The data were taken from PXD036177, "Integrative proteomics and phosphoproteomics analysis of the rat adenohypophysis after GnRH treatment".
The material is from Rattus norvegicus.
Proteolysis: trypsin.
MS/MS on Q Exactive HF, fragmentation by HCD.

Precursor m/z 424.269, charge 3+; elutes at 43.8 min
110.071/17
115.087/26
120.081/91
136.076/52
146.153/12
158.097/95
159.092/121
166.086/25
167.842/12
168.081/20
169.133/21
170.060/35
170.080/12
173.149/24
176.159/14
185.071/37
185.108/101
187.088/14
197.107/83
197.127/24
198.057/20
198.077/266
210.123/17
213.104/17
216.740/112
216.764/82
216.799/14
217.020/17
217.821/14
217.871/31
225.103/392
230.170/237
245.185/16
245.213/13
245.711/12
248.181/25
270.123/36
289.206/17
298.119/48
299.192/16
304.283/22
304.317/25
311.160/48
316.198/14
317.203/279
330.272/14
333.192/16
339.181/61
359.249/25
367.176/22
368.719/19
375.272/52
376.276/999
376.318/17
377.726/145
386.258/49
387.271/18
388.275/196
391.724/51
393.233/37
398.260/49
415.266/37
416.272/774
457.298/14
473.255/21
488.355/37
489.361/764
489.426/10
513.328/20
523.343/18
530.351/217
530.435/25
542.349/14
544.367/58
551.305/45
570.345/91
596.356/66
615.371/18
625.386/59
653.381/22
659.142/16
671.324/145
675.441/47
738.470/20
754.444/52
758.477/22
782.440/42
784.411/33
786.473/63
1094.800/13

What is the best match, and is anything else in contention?
[TMT6plex]-SVPT[Dehydrated]WLK[TMT6plex], 90%

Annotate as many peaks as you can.
Imm-W (159.09), VP-CO internal (169.13), VP internal (197.13), cleaved tag (230.17), y2++ (245.19), T[Dehydrated]W internal (270.12), a1 (289.21), b1 (317.20), y1-NH3 (359.25), PT[Dehydrated]W internal (367.18), y1 (376.28), a2 (388.28), b2-H2O (398.26), b2 (416.27), y2 (489.36), b3 (513.33), b4 (596.36), y3 (675.44), a5 (754.44), y4 (758.48), b5 (782.44)